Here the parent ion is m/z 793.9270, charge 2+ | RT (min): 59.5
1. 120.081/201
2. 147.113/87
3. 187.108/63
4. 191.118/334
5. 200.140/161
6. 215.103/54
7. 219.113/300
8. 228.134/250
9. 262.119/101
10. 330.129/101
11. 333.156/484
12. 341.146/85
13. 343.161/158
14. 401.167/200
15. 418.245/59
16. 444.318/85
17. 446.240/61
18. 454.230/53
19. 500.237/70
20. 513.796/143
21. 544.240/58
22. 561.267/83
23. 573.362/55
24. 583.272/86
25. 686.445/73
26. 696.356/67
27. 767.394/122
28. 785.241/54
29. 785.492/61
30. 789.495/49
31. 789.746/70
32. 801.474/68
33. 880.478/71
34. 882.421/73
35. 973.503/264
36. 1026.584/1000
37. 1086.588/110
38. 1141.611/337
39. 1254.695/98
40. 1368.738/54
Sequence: AFNLDPQDLELAIK (confidence 99%)
Elemental formula: C72H115N17O23
Monoisotopic mass: 1585.8352 Da
Error: +2.7 ppm
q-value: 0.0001
Protein's organism: Synechocystis sp.
Residues the ladder does not order: A1-F2, P6-Q7, L11-I13
Ion assignments: 147.113 (y1 +K) | 444.318 (y4 +LAI) | 573.362 (y5 +E) | 686.445 (y6 +L) | 801.474 (y7 +D) | 1026.584 (y9 +PQ) | 513.796 (y9^2) | 1141.611 (y10 +D) | 1254.695 (y11 +L) | 1368.738 (y12 +N) | 219.113 (b2 +AF) | 333.156 (b3 +N) | 446.240 (b4 +L) | 561.267 (b5 +D) | 544.240 (b5-NH3) | 191.118 (a2) | 418.245 (a4) | 200.140 (int(NL-CO)) | 228.134 (int(NL)) | 262.119 (int(FN)) | 341.146 (int(DPQ)) | 343.161 (int(NLD)) | 454.230 (int(LDPQ)) | 583.272 (int(PQDLE)) | 696.356 (int(PQDLEL)) | 120.081 (imm. F)
Apparently also in the isolation window: DVDAVLPLVEEC[+57.0215]VK (2+), giving 215.103 (b2) | 330.129 (b3) | 401.167 (b4) | 500.237 (b5) | 973.503 (y8) | 1086.588 (y9)

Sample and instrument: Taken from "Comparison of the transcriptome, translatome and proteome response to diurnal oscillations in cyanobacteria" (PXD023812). Sample species: Synechocystis sp. PCC 6803 substr. GT-I. Proteins were cut into peptides with trypsin. Spectra were recorded on Q Exactive HF using HCD fragmentation.